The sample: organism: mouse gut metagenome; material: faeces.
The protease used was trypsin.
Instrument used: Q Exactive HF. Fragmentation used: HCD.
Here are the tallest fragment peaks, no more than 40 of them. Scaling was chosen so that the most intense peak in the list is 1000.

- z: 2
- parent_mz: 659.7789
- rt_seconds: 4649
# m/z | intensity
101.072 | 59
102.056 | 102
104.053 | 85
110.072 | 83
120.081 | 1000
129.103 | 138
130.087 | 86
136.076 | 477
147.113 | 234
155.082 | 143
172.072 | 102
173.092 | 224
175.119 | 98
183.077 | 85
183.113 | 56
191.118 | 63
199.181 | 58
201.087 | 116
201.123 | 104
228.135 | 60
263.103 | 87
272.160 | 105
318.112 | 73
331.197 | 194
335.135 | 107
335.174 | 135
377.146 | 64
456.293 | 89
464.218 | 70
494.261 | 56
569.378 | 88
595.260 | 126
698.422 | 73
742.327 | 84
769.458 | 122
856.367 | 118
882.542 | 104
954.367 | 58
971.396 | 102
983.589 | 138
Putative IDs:
#1 EAFDNFMEGMK: confident
Elemental formula: C57H83N13O19S2 | Theoretical neutral mass: 1317.5370 Da | Error: +4.8 ppm | Bonds covered: 8 of 10 | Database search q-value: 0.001 | Observed mass: 1317.543 Da | Order not shown by the fragments: E1-A2, G9-M10
Peaks accounted for: 102.06 [a1] | 104.05 [imm(M)] | 120.08 [imm(F)] | 129.10 [y1-H2O] | 130.09 [y1-NH3] | 147.11 [y1] | 173.09 [a2] | 183.08 [b2-H2O] | 201.09 [b2] | 263.10 [int(FD)] | 318.11 [int(MEG)] | 335.17 [y3] | 377.15 [int(FDN)] | 464.22 [y4] | 595.26 [y5] | 742.33 [y6] | 856.37 [y7] | 954.37 [y8-NH3] | 971.40 [y8]